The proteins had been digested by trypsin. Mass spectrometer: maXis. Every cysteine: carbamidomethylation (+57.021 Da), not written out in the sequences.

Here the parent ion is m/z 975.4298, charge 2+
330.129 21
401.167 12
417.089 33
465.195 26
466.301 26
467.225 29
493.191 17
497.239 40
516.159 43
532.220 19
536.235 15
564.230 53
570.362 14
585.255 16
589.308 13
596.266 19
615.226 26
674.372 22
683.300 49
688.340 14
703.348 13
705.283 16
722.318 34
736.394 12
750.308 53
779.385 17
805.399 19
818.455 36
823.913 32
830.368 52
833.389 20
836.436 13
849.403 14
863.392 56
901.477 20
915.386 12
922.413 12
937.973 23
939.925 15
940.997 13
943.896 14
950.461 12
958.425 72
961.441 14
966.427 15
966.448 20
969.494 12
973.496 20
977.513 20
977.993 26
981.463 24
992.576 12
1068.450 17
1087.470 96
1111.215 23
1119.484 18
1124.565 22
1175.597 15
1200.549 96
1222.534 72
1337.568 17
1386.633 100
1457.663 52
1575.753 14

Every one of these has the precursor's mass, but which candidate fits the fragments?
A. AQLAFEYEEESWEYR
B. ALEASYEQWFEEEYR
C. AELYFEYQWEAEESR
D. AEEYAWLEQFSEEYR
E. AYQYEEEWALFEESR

D, that is, AEEYAWLEQFSEEYR. The matched b and y ions number 3 for A, 3 for B, 1 for C, 14 for D and 1 for E.

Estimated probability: 99%
Marked peaks:
467.225  y3
596.266  y4
683.300  y5
830.368  y6
958.425  y7
1087.470  y8
1200.549  y9
1386.633  y10
1457.663  y11
330.129  b3
493.191  b4
564.230  b5
750.308  b6
863.392  b7
1337.568  b11-17
465.195  a4
536.235  a5
722.318  a6
966.427  parent-18(2+)